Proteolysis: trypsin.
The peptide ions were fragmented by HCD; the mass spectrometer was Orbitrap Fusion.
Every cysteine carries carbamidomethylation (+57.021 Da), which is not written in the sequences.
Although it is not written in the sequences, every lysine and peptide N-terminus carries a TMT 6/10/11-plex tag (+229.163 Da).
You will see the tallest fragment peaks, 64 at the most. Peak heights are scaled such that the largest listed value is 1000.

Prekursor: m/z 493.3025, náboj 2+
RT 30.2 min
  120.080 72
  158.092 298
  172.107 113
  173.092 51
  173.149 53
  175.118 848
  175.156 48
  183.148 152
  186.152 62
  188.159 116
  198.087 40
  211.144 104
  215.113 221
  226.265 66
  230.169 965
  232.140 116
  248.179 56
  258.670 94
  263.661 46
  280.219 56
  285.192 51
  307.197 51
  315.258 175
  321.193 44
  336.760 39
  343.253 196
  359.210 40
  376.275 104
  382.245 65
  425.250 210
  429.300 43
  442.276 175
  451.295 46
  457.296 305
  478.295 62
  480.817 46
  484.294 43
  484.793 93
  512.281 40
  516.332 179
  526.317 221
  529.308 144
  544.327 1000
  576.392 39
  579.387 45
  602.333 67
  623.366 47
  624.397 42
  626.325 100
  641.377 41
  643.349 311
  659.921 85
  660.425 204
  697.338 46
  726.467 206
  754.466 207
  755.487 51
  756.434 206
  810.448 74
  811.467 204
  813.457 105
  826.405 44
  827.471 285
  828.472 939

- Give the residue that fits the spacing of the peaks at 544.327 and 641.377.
  The two peaks differ by 97.050; this matches proline (P), residue mass 97.053.

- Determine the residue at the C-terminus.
  That is arginine (R).

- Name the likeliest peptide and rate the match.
  LNSPIGR
Est. probability: 0.99

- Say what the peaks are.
  175.12: y1, 232.14: y2, 442.28: y4, 529.31: y5, 643.35: y6, 343.25: b1, 457.30: b2, 544.33: b3, 641.38: b4, 754.47: b5, 158.09: y1-NH3, 215.11: y2-NH3, 425.25: y4-NH3, 512.28: y5-NH3, 626.33: y6-NH3, 526.32: b3-H2O, 623.37: b4-H2O, 315.26: a1, 429.30: a2, 516.33: a3, 726.47: a5, 484.29: p-H2O(2+), 484.79: p-NH3(2+), 183.15: internal PI-CO, 211.14: internal PI, 230.17: tag ion